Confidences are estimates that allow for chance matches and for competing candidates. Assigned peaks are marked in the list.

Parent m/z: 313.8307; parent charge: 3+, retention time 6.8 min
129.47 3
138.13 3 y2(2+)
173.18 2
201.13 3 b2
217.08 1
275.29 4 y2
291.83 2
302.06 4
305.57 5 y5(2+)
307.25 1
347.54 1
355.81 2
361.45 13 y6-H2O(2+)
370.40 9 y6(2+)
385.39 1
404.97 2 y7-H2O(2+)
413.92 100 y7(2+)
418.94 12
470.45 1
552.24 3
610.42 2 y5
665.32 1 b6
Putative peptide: ISEGYDKK
P(correct): 99%
Mods: none | Calculated mass: 938.4709 Da | Explained intensity: 81% | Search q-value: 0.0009 | Order not fixed by the main ion series: G4-D6

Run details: Origin (species): Magallana gigas. Experimental condition: material: gill mitochondria. The digest was prepared with trypsin. Which fragmentation method? CID. Fragments were measured at unit resolution, so match them within 0.5 m/z.